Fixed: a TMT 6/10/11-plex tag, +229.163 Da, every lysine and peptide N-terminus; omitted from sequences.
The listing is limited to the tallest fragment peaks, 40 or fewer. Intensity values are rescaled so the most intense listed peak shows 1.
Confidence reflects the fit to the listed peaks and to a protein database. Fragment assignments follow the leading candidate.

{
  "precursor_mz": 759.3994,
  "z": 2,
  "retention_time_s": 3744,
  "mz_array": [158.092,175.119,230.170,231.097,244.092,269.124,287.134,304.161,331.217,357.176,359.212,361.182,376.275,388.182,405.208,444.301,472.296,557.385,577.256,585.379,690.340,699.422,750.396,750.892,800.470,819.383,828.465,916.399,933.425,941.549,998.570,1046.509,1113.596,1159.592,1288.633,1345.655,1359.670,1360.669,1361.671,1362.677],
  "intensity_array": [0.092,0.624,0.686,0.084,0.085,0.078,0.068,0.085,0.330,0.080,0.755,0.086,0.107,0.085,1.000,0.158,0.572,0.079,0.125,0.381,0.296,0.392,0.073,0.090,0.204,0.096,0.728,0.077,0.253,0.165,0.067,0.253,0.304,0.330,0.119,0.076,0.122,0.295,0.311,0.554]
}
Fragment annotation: 175.12 -> y1, 304.16 -> y2, 405.21 -> y3, 577.26 -> y5, 690.34 -> y6, 819.38 -> y7, 933.43 -> y8, 1046.51 -> y9, 1159.59 -> y10, 359.21 -> b1, 472.30 -> b2, 585.38 -> b3, 699.42 -> b4, 828.47 -> b5, 941.55 -> b6, 998.57 -> b7, 1113.60 -> b8, 158.09 -> y1-NH3, 287.13 -> y2-NH3, 388.18 -> y3-NH3, 916.40 -> y8-NH3, 331.22 -> a1, 444.30 -> a2, 557.39 -> a3, 800.47 -> a5, 750.40 -> precursor-H2O^2, 750.89 -> precursor-NH3^2, 231.10 -> int(TE), 244.09 -> int(NE), 357.18 -> int(LNE), 230.17 -> tag ion
Matches:
#1 ELLNEIGDTER 99%
Molecular formula: C61[13C]4H109N16[15N]O24 | Precursor error: -6.2 ppm | Intensity explained: 83% | Cleavages seen: 10 of 10 | Precursor neutral mass: 1516.784 Da | Stretches of unproven order: none

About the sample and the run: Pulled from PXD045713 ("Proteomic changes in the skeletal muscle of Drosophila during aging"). The specimen is from Drosophila melanogaster. enzyme=trypsin. Acquired on Orbitrap Fusion with HCD.